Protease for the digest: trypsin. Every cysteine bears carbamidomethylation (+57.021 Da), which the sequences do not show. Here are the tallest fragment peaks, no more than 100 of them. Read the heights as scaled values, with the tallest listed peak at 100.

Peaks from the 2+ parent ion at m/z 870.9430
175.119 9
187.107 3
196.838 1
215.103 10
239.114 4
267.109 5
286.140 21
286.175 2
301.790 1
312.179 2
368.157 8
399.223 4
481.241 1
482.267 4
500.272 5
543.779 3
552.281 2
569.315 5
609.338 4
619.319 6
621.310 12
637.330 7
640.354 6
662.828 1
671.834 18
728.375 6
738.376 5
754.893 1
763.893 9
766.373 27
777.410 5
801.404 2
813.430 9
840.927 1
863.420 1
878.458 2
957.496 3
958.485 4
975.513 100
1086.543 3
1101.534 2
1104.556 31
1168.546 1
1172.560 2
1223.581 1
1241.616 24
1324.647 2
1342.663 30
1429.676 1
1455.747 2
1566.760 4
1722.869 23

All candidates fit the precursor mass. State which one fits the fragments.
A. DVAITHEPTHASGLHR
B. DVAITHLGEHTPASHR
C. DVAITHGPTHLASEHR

Option: A; peptide: DVAITHEPTHASGLHR. Matched b and y fragment ions: 26 for A, 17 for B and 17 for C.

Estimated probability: 0.99
Fragment assignments: 175.119 = y1, 187.107 = a2, 215.103 = b2, 239.114 = TH internal, 267.109 = HE internal, 286.140 = b3, 286.175 = AIT internal, 312.179 = y2, 368.157 = THE internal, 399.223 = b4, 481.241 = ITHE internal, 500.272 = b5, 543.779 = y10-H2O++, 569.315 = y5, 609.338 = a6, 619.319 = b6-H2O, 621.310 = y11++, 637.330 = b6, 640.354 = y6, 662.828 = y12-H2O++, 671.834 = y12++, 728.375 = y13++, 738.376 = a7, 754.893 = y14-H2O++, 763.893 = y14++, 766.373 = b7, 777.410 = y7, 813.430 = y15++, 863.420 = b8, 878.458 = y8, 957.496 = y9-H2O, 958.485 = y9-NH3, 975.513 = y9, 1086.543 = y10-H2O, 1101.534 = b10, 1104.556 = y10, 1172.560 = b11, 1241.616 = y11, 1324.647 = y12-H2O, 1342.663 = y12, 1455.747 = y13, 1566.760 = b15